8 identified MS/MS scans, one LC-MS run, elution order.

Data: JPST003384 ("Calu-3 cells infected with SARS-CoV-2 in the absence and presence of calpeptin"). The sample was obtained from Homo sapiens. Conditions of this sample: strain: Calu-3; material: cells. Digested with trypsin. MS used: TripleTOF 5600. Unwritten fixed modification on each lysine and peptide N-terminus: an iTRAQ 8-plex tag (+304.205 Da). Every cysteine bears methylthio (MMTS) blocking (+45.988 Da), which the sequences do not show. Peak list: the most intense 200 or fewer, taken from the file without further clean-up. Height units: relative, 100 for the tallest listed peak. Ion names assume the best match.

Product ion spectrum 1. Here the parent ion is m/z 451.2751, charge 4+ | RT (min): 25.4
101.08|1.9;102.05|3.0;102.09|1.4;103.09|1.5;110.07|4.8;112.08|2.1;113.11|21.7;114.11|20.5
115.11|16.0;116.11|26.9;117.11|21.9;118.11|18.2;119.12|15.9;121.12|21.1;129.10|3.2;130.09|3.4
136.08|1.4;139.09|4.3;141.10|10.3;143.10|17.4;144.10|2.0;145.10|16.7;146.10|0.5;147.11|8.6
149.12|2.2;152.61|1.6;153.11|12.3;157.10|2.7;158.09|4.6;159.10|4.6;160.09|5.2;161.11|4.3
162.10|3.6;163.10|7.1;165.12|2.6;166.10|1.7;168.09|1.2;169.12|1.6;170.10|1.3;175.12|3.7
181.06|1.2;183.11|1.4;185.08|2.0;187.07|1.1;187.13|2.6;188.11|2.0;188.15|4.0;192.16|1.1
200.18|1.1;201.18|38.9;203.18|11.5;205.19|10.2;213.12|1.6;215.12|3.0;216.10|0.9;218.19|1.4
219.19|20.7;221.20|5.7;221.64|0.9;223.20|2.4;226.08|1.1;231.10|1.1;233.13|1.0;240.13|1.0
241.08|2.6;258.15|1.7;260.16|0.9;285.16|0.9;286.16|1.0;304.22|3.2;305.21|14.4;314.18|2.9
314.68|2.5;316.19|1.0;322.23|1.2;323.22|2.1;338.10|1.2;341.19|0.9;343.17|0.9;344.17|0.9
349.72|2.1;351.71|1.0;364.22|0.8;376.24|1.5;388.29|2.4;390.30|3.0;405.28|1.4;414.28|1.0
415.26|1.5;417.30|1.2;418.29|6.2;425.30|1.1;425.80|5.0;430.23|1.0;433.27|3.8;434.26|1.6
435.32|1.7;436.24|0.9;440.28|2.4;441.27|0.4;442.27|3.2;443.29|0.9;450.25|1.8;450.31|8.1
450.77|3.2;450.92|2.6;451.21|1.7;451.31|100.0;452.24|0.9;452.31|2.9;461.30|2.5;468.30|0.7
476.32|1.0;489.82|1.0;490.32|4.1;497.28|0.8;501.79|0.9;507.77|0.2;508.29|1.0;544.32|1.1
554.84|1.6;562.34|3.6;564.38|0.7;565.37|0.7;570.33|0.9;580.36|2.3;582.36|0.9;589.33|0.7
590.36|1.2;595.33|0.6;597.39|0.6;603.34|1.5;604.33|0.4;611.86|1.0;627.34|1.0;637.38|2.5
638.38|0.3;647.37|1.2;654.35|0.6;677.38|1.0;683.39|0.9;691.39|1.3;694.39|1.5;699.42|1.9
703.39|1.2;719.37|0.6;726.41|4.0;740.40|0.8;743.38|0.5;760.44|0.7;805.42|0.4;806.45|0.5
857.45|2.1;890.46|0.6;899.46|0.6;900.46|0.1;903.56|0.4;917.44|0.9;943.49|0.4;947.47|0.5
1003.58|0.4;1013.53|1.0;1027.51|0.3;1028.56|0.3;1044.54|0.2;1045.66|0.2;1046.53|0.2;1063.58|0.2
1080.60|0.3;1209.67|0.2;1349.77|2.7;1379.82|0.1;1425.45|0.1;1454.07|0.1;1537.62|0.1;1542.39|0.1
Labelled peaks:
- imm E, 102.05
- tag reporter, 113.11
- tag reporter, 114.11
- tag reporter, 115.11
- tag reporter, 116.11
- tag reporter, 117.11
- tag reporter, 118.11
- tag reporter, 119.12
- tag reporter, 121.12
- tag ion, 305.21
- a1, 390.30
- b1, 418.29
- b2(2+), 425.80
- b3(2+), 490.32
- b4(2+), 554.84
- y2-H2O, 562.34
- y2, 580.36
- b5-NH3(2+), 603.34
- b5(2+), 611.86
- y3-NH3, 677.38
- y3, 694.39
- y4-H2O, 805.42
Peptide call: IKEENEK
Estimated probability: 0.90

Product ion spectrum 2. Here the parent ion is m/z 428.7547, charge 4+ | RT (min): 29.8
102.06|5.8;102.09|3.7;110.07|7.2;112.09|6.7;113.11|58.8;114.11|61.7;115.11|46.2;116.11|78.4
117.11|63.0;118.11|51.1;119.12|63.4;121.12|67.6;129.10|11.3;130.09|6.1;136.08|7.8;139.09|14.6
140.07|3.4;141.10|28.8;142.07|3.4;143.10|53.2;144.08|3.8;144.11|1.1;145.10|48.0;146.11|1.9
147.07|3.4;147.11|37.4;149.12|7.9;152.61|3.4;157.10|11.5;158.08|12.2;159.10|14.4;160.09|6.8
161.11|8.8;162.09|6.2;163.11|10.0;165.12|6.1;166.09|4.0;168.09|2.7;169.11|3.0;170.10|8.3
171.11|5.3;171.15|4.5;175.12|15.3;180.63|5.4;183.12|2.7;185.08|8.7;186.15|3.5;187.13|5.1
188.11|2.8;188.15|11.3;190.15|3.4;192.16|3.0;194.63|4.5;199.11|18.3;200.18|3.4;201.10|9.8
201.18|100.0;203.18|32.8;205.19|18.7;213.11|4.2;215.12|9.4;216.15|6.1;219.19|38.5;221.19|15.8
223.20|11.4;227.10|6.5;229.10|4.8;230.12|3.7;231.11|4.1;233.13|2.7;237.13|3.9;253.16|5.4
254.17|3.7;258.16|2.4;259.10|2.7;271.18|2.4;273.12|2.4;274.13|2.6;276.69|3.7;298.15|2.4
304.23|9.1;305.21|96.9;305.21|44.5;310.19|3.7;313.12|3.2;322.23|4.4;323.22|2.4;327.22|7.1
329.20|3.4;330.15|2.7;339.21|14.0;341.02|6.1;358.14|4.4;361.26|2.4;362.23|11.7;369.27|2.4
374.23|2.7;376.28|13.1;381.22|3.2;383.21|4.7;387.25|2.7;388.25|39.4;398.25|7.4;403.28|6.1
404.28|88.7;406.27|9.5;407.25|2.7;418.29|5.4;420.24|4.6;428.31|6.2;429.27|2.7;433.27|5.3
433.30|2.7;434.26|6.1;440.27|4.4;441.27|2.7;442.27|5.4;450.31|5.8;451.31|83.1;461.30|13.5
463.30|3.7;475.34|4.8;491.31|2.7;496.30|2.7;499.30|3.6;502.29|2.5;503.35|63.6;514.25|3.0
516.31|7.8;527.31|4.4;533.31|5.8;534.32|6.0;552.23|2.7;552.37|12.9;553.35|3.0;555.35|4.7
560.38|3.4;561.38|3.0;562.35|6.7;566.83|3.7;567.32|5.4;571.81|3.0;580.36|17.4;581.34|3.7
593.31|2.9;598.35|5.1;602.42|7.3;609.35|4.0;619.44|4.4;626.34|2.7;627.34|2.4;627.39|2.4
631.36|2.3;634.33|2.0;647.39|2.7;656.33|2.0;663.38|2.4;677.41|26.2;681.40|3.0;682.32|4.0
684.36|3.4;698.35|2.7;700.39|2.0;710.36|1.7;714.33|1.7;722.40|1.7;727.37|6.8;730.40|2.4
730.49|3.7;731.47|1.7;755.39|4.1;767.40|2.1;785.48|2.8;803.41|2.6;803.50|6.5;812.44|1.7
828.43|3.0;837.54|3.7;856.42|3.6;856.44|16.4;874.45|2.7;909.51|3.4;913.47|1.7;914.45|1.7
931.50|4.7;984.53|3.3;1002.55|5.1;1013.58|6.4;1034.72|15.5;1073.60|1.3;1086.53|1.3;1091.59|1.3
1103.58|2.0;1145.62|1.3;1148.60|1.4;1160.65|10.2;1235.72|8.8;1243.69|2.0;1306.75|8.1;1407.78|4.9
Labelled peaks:
- imm E, 102.06
- imm R-NH3, 112.09
- tag reporter, 113.11
- tag reporter, 114.11
- tag reporter, 115.11
- tag reporter, 116.11
- tag reporter, 117.11
- tag reporter, 118.11
- tag reporter, 119.12
- tag reporter, 121.12
- y2(2+), 276.69
- tag ion, 305.21
- b1, 406.27
- b6-NH3(2+), 442.27
- y1, 451.31
- b3-H2O, 516.31
- y6(2+), 533.31
- b3, 534.32
- y2, 552.37
- b8-H2O(2+), 571.81
- y7-NH3(2+), 581.34
- y8-H2O(2+), 609.35
- y3, 681.40
- b5-H2O, 785.48
- b5, 803.50
- y4, 812.44
- y5, 909.51
- b7-H2O, 1013.58
- b8, 1160.65
- y8, 1235.72
- b9-H2O, 1243.69
- y9, 1306.75
Peptide call: TAGLRPMETK
Estimated probability: 0.90

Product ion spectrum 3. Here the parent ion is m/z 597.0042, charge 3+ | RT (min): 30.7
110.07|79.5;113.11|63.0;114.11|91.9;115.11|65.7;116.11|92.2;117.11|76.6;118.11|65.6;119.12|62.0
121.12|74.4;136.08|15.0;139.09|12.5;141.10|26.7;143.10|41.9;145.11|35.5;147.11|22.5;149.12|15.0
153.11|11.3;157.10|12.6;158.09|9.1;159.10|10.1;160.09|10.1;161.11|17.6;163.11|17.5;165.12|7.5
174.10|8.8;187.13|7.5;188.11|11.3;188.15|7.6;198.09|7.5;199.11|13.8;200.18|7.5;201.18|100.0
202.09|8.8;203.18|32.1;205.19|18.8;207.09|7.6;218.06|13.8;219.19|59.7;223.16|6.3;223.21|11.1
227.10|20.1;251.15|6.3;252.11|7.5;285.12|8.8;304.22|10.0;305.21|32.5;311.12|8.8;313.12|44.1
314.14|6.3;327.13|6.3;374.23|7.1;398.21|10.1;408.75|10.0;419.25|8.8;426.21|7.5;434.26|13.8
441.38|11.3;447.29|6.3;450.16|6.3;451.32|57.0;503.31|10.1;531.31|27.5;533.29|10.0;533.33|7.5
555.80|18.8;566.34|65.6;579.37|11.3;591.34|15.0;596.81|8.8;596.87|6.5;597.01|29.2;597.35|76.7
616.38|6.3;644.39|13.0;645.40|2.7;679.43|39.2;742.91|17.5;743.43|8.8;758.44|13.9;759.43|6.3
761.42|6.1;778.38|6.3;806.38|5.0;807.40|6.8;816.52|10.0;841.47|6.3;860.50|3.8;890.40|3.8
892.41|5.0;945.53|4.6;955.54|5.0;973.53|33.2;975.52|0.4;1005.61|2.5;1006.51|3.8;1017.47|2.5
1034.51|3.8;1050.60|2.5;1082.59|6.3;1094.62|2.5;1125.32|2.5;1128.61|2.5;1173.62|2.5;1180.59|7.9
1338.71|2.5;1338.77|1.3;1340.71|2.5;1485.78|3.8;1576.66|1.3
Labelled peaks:
- imm H, 110.07
- tag reporter, 113.11
- tag reporter, 114.11
- tag reporter, 115.11
- tag reporter, 116.11
- tag reporter, 117.11
- tag reporter, 118.11
- tag reporter, 119.12
- tag reporter, 121.12
- tag ion, 305.21
- y4(2+), 408.75
- y1, 451.32
- a2, 503.31
- b2, 531.31
- b7(2+), 555.80
- y2, 566.34
- prec-NH3(3+), 591.34
- prec(3+), 597.01
- b3, 644.39
- y3, 679.43
- b4, 758.44
- b5-H2O, 841.47
- b6, 973.53
- y7-NH3, 1128.61
- b9, 1338.71
Peptide call: PEINTNHLDK
Estimated probability: 0.99

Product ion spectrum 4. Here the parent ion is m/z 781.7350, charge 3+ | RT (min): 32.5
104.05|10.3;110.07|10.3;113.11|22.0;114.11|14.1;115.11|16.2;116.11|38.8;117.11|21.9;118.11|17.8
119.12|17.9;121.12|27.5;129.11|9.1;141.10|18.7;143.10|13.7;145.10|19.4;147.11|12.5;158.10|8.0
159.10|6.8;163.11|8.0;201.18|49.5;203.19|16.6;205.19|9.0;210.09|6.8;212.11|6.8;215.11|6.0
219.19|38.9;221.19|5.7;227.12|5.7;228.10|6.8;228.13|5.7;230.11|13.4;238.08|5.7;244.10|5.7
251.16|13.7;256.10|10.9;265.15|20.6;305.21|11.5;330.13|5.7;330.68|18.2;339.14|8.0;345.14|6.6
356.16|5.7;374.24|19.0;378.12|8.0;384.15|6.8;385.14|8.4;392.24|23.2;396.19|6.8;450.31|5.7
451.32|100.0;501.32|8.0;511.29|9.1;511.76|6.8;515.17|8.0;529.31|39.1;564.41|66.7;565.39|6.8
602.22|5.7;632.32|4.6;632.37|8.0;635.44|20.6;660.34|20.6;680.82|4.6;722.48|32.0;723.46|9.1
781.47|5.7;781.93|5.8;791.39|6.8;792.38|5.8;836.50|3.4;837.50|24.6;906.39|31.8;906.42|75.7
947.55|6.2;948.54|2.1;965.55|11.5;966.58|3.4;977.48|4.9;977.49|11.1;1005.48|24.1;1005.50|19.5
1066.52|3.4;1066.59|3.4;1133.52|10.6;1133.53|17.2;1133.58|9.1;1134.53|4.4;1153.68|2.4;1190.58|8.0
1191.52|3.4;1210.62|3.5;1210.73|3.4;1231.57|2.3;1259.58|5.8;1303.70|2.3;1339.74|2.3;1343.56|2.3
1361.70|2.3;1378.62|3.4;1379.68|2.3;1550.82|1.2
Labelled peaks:
- imm M, 104.05
- imm H, 110.07
- tag reporter, 113.11
- tag reporter, 114.11
- tag reporter, 115.11
- tag reporter, 116.11
- tag reporter, 117.11
- tag reporter, 118.11
- tag reporter, 119.12
- tag reporter, 121.12
- int(TQ-H2O), 212.11
- int(TQ), 230.11
- b2(2+), 265.15
- b3(2+), 330.68
- int(TQD), 345.14
- int(MMD), 378.12
- b1, 392.24
- b4(2+), 396.19
- y1, 451.32
- a2, 501.32
- b2-H2O, 511.29
- b2, 529.31
- y2, 564.41
- y3, 635.44
- b3, 660.34
- b10-H2O(2+), 680.82
- y4, 722.48
- b4, 791.39
- y5, 837.50
- b5, 906.42
- y6-H2O, 947.55
- y6-NH3, 948.54
- y6, 965.55
- a6, 977.49
- b6, 1005.48
- y7, 1066.59
- b7, 1133.53
- b7 M+1, 1134.53
- b8, 1190.58
- b9-H2O, 1259.58
- b10, 1378.62
Peptide call: SHMMDVQGSTQDSAIK
Estimated probability: 0.99

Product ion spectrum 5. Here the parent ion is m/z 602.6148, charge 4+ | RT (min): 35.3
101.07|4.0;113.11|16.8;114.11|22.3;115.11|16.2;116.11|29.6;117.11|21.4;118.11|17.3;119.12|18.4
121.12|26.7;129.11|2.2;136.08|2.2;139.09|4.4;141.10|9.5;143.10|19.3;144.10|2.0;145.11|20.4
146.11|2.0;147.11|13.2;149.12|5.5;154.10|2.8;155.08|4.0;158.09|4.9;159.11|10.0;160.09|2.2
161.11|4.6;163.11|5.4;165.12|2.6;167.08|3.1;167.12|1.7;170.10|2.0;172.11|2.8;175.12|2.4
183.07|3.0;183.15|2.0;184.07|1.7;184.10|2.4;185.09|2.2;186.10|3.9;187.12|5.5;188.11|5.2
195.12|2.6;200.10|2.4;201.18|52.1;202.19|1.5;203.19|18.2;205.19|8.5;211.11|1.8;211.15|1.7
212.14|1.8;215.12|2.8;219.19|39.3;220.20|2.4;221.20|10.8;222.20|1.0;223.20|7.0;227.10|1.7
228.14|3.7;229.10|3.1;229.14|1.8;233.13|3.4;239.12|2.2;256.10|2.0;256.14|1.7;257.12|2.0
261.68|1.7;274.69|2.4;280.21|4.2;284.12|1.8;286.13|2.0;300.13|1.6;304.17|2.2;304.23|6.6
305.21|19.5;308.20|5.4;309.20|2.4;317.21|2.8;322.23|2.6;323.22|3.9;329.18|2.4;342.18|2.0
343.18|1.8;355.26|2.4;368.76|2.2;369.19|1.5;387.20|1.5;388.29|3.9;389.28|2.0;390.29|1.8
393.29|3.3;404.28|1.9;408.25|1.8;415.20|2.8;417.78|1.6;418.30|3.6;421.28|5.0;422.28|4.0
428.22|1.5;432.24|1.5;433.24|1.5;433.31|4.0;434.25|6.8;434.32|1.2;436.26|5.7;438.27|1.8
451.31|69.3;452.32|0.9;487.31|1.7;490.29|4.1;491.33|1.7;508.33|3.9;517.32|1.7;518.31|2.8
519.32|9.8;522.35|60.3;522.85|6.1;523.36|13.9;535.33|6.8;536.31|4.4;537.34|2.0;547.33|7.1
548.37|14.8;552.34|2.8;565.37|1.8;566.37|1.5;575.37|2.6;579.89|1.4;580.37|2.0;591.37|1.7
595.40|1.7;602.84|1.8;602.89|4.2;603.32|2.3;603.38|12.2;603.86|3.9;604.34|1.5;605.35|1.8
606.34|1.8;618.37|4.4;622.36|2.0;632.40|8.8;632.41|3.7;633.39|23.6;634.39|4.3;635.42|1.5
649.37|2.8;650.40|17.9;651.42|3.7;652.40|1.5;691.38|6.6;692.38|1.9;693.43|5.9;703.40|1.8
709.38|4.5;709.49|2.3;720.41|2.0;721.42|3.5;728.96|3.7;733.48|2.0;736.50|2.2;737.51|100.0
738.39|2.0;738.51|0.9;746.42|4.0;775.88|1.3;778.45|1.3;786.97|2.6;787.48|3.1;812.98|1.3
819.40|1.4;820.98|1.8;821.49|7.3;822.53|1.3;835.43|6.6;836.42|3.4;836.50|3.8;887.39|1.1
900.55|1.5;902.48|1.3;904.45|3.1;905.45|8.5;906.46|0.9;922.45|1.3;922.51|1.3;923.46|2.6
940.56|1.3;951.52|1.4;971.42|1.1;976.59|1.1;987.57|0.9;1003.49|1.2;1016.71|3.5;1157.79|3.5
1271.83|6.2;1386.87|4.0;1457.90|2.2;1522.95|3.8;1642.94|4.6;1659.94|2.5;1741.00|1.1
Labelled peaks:
- tag reporter, 113.11
- tag reporter, 114.11
- tag reporter, 115.11
- tag reporter, 116.11
- tag reporter, 117.11
- tag reporter, 118.11
- tag reporter, 119.12
- tag reporter, 121.12
- y2(2+), 261.68
- int(NNA), 300.13
- tag ion, 305.21
- b2(2+), 417.78
- y1-H2O, 433.31
- y1-H2O M+1, 434.32
- int(PLLN), 438.27
- y1, 451.31
- y1 M+1, 452.32
- y2, 522.35
- y2 M+1, 523.36
- y3-H2O, 632.40
- y3-NH3, 633.39
- y3-NH3 M+1, 634.39
- int(PPLLNN), 649.37
- y3, 650.40
- b7(2+), 693.43
- b8(2+), 728.96
- b1, 737.51
- b1 M+1, 738.51
- b10-H2O(2+), 820.98
- b10-NH3(2+), 821.49
- y5, 836.50
- y6, 951.52
- b5, 1157.79
- b6, 1271.83
- b11-NH3, 1741.00
Peptide call: KPPLLNNADSVQAK
Estimated probability: 0.99

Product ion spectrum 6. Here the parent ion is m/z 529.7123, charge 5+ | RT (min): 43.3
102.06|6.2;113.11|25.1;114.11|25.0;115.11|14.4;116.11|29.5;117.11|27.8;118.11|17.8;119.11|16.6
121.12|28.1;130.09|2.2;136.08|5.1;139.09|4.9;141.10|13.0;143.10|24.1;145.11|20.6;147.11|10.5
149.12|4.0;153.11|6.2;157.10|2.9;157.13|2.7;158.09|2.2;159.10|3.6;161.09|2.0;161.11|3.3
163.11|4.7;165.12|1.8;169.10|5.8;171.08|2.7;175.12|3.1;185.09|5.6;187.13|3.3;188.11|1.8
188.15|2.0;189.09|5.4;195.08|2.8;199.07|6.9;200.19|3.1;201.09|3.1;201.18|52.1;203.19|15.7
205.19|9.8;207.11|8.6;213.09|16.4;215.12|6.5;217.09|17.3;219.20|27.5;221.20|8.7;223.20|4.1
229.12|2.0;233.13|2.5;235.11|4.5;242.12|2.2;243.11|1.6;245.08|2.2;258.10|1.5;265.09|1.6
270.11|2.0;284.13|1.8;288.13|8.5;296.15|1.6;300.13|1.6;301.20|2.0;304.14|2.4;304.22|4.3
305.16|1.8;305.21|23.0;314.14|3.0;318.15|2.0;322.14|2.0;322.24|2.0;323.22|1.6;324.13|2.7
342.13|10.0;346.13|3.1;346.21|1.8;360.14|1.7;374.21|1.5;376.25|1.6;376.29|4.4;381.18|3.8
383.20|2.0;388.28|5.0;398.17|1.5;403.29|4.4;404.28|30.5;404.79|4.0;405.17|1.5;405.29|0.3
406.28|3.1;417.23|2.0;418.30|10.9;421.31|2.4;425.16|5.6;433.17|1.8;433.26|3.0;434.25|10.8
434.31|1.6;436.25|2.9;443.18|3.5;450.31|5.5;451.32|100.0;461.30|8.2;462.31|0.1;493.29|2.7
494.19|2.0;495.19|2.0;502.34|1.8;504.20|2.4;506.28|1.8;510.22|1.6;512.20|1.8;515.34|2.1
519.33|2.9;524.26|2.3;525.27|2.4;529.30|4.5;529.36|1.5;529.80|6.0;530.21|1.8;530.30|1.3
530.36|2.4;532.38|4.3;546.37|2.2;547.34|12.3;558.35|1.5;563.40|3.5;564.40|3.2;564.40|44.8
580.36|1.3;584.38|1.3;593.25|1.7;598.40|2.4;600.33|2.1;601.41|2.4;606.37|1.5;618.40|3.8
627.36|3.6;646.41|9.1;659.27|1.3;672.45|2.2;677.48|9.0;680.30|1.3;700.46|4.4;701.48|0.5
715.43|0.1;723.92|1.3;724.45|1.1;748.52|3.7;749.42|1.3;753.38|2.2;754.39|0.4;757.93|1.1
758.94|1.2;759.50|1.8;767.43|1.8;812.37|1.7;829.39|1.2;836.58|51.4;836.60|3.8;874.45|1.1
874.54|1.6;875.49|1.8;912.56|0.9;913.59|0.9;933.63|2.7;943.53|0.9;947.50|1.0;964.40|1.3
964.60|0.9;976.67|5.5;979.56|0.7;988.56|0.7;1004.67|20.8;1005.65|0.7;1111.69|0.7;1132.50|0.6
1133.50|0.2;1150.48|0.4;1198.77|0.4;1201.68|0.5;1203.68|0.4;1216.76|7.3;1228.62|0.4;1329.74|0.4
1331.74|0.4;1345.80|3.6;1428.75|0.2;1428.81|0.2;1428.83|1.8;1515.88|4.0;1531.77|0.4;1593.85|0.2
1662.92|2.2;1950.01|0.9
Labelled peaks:
- imm E, 102.06
- tag reporter, 113.11
- tag reporter, 114.11
- tag reporter, 115.11
- tag reporter, 116.11
- tag reporter, 117.11
- tag reporter, 118.11
- tag reporter, 119.11
- tag reporter, 121.12
- tag ion, 305.21
- int(SFS), 322.14
- a1, 376.29
- int(PAPD), 381.18
- b1, 404.28
- b1 M+1, 405.29
- y1, 451.32
- y7-H2O(2+), 547.34
- y2, 564.40
- y3, 677.48
- b8(2+), 723.92
- y4, 748.52
- b9(2+), 767.43
- b2, 836.58
- b11-H2O(2+), 875.49
- b3, 933.63
- y6, 964.60
- a4, 976.67
- b4, 1004.67
- b6, 1216.76
- b7, 1345.80
- y10, 1428.81
- b8-H2O, 1428.83
- b9-H2O, 1515.88
- b10-H2O, 1662.92
- b13-H2O, 1950.01
Peptide call: VKPAPDETSFSEALLK
Estimated probability: 0.99

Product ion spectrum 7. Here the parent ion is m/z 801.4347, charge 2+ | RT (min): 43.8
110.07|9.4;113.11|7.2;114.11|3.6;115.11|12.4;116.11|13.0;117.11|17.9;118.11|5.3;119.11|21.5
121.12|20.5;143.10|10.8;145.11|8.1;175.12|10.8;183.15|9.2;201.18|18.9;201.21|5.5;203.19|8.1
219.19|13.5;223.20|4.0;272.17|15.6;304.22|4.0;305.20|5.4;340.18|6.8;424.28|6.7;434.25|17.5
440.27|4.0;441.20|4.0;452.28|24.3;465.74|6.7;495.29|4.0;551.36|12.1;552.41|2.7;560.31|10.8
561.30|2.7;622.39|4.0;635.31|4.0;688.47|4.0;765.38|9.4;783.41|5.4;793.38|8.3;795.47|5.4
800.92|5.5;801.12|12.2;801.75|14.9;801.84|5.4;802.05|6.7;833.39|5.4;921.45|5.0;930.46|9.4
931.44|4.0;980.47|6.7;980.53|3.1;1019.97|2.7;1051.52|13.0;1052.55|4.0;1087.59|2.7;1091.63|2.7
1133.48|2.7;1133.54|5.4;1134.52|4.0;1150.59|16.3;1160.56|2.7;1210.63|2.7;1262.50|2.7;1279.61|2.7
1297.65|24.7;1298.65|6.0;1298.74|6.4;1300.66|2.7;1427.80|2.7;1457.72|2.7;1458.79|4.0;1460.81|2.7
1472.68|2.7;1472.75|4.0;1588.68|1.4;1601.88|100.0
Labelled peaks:
- tag reporter, 113.11
- tag reporter, 114.11
- tag reporter, 115.11
- tag reporter, 116.11
- tag reporter, 117.11
- tag reporter, 118.11
- tag reporter, 119.11
- tag reporter, 121.12
- y1, 175.12
- a1, 424.28
- b1, 452.28
- b2, 551.36
- y5, 560.31
- b3, 622.39
- y9, 980.47
- y10, 1051.52
- y11-NH3, 1133.54
- y11, 1150.59
- b9-NH3, 1210.63
- b10-NH3, 1297.65
- b10-NH3 M+1, 1298.65
- prec, 1601.88
Peptide call: FVAFSGEGQSLR
Estimated probability: 0.90

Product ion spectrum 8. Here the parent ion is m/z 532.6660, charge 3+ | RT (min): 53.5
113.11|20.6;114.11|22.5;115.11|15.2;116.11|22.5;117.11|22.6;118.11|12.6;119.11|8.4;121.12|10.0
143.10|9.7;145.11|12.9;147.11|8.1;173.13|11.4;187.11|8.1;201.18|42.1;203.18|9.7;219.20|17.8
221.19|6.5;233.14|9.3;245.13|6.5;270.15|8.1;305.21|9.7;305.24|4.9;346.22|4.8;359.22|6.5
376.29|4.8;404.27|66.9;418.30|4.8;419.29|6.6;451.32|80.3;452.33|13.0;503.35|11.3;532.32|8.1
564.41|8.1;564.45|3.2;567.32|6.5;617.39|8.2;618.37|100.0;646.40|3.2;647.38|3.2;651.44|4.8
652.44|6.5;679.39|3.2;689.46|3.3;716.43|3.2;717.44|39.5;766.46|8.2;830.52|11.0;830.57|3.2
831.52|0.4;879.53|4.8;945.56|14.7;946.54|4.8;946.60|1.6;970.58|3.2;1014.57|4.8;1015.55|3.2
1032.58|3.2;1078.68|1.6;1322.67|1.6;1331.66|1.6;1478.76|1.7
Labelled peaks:
- tag reporter, 113.11
- tag reporter, 114.11
- tag reporter, 115.11
- tag reporter, 116.11
- tag reporter, 117.11
- tag reporter, 118.11
- tag reporter, 119.11
- tag reporter, 121.12
- tag ion, 305.21
- a1, 376.29
- b1, 404.27
- y1, 451.32
- b2, 503.35
- y2, 564.41
- b3, 618.37
- y3, 651.44
- b4, 717.44
- y4, 766.46
- b5, 830.52
- b5 M+1, 831.52
- y5, 879.53
- b6, 945.56
- b7-H2O, 1014.57
- b7, 1032.58
Peptide call: VVDVLDSIK
Estimated probability: 0.99